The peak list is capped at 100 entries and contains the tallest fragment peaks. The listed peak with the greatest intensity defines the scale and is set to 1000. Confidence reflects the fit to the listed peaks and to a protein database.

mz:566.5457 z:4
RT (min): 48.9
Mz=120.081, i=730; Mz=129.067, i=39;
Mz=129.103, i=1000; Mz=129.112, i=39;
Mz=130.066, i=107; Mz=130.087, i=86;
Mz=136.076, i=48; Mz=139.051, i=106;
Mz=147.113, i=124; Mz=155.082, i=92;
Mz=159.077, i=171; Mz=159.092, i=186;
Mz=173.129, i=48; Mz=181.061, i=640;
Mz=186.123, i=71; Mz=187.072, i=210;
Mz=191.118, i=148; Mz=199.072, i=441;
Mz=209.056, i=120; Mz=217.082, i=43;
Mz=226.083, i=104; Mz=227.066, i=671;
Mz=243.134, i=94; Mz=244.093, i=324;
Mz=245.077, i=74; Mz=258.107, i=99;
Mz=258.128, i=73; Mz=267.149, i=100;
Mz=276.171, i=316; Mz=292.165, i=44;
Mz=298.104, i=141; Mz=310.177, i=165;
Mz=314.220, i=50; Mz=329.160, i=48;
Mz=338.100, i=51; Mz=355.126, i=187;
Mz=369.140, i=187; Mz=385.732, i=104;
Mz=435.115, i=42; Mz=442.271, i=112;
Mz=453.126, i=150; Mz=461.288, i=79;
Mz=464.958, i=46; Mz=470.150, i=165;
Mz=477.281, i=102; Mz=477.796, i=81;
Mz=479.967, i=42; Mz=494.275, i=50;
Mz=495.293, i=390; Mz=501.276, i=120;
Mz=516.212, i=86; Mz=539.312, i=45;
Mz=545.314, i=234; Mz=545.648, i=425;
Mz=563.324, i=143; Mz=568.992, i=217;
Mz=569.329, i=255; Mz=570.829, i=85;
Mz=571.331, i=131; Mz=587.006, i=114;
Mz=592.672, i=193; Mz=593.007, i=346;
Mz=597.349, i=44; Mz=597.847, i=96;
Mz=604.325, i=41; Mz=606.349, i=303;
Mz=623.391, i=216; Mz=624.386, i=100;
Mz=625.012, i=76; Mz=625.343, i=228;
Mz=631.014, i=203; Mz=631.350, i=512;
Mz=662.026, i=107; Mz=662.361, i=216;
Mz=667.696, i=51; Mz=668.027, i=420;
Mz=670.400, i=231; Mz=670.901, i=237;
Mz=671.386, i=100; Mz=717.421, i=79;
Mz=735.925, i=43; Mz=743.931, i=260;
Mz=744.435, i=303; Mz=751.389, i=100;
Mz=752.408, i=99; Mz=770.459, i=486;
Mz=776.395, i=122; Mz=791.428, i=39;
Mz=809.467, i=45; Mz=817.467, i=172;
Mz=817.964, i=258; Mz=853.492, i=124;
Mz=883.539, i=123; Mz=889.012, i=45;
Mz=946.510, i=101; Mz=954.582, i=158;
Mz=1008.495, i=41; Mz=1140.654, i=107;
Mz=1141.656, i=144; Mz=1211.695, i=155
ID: EDQDAAFFKAWAIFKGKYK [0.99]
Modifications: none; Formula: C109H155N25O28; Monoisotopic mass: 2262.1473 Da; Explained intensity: 57%; Bond coverage: 16 of 18; Neutral mass: 2262.154 Da; Order not shown by the fragments: E1-D2, G16-K17
Peak assignments: 129.103 is y1-H2O | 120.081 is imm(F) | 227.066 is b2-H2O | 770.459 is y6 | 545.648 is y13+++ isotope | 495.293 is y4 | 593.007 is y15+++ isotope | 744.435 is y12++ isotope | 606.349 is y10++ | 743.931 is y12++ | 817.964 is y13++ isotope | 569.329 is y14+++ isotope | 670.901 is y11++ isotope | 545.314 is y13+++ | 670.400 is y11++ | 568.992 is y14+++ | 623.391 is y5 | 631.014 is y16+++ | 592.672 is y15+++ | 355.126 is b3-H2O | 159.092 is imm(W) | 817.467 is y13++ | 310.177 is y2 | 470.150 is b4-H2O | 954.582 is y8 | 1211.695 is y10 | 1141.656 is y9 isotope | 147.113 is y1 | 883.539 is y7 | 442.271 is y7++ | 1140.654 is y9 | 385.732 is y6++ | 477.281 is y4-H2O | 258.107 is internal DAA | 130.087 is y1-NH3 | 570.829 is y9++ | 477.796 is y8++ | 461.288 is internal FKGK | 245.077 is b2 | 314.220 is internal KGK | 494.275 is internal AFFK | 329.160 is internal AWA | 136.076 is imm(Y) | 292.165 is y2-H2O | 217.082 is a2

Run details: Sample from Homo sapiens. Enzyme: trypsin. Peptide fragmentation: HCD.